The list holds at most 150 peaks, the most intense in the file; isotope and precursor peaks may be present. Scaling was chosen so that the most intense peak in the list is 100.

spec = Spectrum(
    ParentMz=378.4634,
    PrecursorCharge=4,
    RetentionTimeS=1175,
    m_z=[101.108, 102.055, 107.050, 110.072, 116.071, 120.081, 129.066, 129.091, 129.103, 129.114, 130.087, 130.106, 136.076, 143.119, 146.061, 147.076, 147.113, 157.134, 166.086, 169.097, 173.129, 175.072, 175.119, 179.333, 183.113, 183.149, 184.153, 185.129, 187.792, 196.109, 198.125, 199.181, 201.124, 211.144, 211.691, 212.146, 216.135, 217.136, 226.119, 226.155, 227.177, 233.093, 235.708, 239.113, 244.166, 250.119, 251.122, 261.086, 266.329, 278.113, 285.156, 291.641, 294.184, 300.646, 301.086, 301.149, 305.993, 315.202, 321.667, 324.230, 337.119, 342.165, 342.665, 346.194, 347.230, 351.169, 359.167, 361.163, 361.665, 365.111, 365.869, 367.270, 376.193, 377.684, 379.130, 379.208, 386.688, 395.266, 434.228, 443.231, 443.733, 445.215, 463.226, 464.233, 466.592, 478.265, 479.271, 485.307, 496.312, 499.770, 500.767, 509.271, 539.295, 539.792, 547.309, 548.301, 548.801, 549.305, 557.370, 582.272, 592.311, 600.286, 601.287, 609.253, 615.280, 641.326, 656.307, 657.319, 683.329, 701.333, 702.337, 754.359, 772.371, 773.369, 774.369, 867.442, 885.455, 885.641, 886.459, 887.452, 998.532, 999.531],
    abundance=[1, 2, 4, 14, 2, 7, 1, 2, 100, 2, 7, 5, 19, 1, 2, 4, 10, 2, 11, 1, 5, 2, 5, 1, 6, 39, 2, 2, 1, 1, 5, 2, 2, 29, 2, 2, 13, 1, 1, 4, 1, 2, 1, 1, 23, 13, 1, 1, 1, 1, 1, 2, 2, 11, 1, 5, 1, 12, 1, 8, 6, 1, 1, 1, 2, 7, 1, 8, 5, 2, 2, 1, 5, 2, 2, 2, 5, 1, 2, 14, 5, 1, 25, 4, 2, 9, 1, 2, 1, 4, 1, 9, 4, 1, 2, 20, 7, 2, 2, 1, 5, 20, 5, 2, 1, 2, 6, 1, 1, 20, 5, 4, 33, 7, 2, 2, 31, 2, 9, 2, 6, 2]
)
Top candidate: ISSKPIIATHSNSR
Chance of being right: 0.99
Formula: C64H111N21O21; Precursor error: -1.2 ppm; Matched intensity: 43%; Protein's organism: Clostridioides difficile; Residues the ladder does not order: S3-K4, N12-S13
Peak annotations:
101.108 K immonium
110.072 H immonium
129.114 R immonium
173.129 a2
175.119 y1
183.113 b2-H2O
201.124 b2
291.641 y5-H2O^2+
300.646 y5^2+
301.149 y5^2+ isotope
324.230 int. PII
342.165 y6-H2O^2+
342.665 y6-H2O^2+ isotope
351.169 y6^2+
359.167 y3-NH3
365.869 y10^3+
376.193 y3
386.688 y7^2+
395.266 int. PIIA
434.228 y8-H2O^2+
443.231 y8^2+
443.733 y8^2+ isotope
445.215 y4-H2O
463.226 y4
464.233 y4 isotope
466.592 y13^3+
496.312 int. PIIAT
499.770 y9^2+
539.295 y10-H2O^2+
539.792 y10-H2O^2+ isotope
548.301 y10^2+
548.801 y10^2+ isotope
549.305 y10^2+ 2nd isotope
582.272 y5-H2O
600.286 y5
601.287 y5 isotope
683.329 y6-H2O
701.333 y6
702.337 y6 isotope
754.359 y7-H2O
772.371 y7
773.369 y7 isotope
774.369 y7 2nd isotope
867.442 y8-H2O
885.455 y8
886.459 y8 isotope
998.532 y9
999.531 y9 isotope

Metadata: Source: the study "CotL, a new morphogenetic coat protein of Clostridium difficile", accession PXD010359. Species of origin: Clostridioides difficile 630. Experimental condition: strain: 630; material: spores; extract: total spore proteins, urea 8 M. Enzymatic digestion was performed using trypsin. The instrument in this experiment was Q Exactive HF; ions were fragmented by HCD.